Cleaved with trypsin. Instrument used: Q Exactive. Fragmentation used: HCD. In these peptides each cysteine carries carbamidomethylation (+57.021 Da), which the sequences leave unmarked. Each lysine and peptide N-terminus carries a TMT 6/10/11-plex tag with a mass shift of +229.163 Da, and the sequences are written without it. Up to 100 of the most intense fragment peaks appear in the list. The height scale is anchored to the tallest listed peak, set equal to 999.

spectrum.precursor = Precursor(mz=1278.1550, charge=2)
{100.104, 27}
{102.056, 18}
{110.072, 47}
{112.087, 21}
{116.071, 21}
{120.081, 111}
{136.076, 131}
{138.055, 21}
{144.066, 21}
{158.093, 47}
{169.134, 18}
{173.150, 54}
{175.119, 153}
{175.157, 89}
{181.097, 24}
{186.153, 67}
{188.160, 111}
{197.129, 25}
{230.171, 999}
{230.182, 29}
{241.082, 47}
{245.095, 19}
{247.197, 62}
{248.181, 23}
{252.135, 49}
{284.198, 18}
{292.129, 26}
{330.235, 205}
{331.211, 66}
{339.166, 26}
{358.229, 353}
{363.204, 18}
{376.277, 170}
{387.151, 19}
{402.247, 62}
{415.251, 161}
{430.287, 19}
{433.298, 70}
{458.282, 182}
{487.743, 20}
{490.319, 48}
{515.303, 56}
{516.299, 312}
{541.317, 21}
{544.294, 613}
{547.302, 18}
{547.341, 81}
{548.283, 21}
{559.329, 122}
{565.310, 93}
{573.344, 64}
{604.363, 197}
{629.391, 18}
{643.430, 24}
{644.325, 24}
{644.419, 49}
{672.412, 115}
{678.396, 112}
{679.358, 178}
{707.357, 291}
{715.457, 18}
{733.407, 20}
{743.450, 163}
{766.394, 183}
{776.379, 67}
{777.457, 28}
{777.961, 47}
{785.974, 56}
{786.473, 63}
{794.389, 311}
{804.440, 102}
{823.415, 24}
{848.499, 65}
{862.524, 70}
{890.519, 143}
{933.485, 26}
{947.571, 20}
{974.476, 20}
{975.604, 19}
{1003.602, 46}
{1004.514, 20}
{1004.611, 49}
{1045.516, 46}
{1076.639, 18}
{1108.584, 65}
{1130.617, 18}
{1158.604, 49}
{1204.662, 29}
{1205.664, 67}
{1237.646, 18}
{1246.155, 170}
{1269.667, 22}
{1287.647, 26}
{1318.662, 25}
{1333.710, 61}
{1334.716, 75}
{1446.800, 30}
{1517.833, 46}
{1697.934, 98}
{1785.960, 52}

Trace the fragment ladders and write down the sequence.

Precursor at m/z 1278.1550 and 2+, hence neutral mass 2554.295 Da.

From the C-terminus, the y series, with water plus one proton (19.018) as its origin:
y1 175.119: +156.101 = R
y? 331.211: +156.092 = a gap that could be R, or G + V
y? 402.247: +71.036 = A
y? 565.310: +163.063 = Y
y? 678.396: +113.086 = L/I
y? 777.457: +99.061 = V
y? 848.499: +71.042 = A
y? 947.571: +99.072 = V
y? 1204.662: +257.091 = a gap that could be C(+57.02) + P, or E + Q
y? 1333.710: +129.048 = E
y? 1446.800: +113.090 = L/I
y? 1517.833: +71.033 = A
MH+ - last y ion: 1037.47 = a gap of unknown composition

For the b series, read from the N-terminus and start from a proton (1.007):
b1 358.229: +357.222 = Q with the terminal +229.16
b2 415.251: +57.022 = G
b3 544.294: +129.043 = maybe E
b4 707.357: +163.063 = Y
b5 794.389: +87.032 = S

Given the precursor mass, the b ion at 794.389 and the y ion at 1517.833 break bonds that are 244.09 apart: a gap that could be D + E, or M(+15.99) + P

Result: QG<gap 129.043>YS<gap 244.09>ALE<gap 257.091>VAVLYA<gap 156.092>R, incomplete where a mass is shown. L stands for leucine or isoleucine, which have the same mass.

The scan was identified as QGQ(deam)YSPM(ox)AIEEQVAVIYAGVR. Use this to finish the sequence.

Q(deam) accounts for the 129.043 gap (calc. 129.043).
PM(ox) accounts for the 244.09 gap (calc. 244.088).
EQ accounts for the 257.091 gap (calc. 257.101).
GV accounts for the 156.092 gap (calc. 156.090).
Total: 2554.294 Da calculated, 2554.295 Da from the precursor.

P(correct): 0.95
Close rivals: QGQ(deam)YSP(ox)MAIEEQVAVIYAGVR 0.05
Labelled peaks, taking the likeliest candidate:
230.171  whole tag
544.294  b3
358.229  b1
516.299  a3
794.389  b5
707.357  b4
330.235  a1
766.394  a5
679.358  a4
1246.155  p-CH4SO^2
415.251  b2
175.119  y1
136.076  immonium Y
678.396  y6
1697.934  y16-CH4SO
565.310  y5
1334.716  y12 iso1
776.379  b5-H2O
331.211  y3
848.499  y8
402.247  y4
1333.710  y12
1158.604  b9-CH4SO
158.093  y1-NH3
1045.516  b8-CH4SO
1517.833  y14
1446.800  y13
1204.662  y11
777.457  y7
292.129  internal YAG
1287.647  b10-CH4SO
548.283  y5-NH3
112.087  immonium R-NH3
974.476  b7-CH4SO
947.571  y9
387.151  internal EEQ
284.198  internal AVI
102.056  immonium E